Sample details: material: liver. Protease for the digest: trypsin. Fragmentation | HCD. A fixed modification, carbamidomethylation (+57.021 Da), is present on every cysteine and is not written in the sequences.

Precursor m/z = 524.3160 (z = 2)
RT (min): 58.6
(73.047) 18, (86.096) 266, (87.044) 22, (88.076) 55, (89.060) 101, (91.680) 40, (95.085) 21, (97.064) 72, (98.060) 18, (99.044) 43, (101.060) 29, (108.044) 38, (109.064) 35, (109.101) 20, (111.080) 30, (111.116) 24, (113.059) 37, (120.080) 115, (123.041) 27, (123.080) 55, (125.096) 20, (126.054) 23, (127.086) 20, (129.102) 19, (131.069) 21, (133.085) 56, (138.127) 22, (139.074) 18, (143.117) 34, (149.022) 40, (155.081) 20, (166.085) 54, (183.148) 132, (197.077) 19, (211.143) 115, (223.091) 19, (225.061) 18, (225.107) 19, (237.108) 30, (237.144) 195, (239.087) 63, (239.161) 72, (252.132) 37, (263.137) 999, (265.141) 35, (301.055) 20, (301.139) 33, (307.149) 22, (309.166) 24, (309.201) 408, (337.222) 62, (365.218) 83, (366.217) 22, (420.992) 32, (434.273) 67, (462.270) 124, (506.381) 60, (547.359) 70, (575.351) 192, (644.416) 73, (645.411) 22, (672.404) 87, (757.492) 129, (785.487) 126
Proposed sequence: LPPGPIPLPF
Reliability: 99%
Molecular formula: C54H82N10O11
Calculated monoisotopic mass: 1046.6165 Da
Error: +0.9 ppm
Intensity explained: 56%
Cleavages seen: 7 of 9
Measured neutral mass: 1046.617 Da
Termini: one end was not made by the enzyme
Peak identities: y1 +F 166.085 | y2 +P 263.137 | b2 +LP 211.143 | b4 +PG 365.218 | b5 +P 462.270 | b6 +I 575.351 | b7 +P 672.404 | b8 +L 785.487 | a2 183.148 | a4 337.222 | a5 434.273 | a6 547.359 | a8 757.492 | int(PG-CO) 127.086 | int(PG) 155.081 | int(PPG) 252.132 | imm(L/I) 86.096 | imm(F) 120.080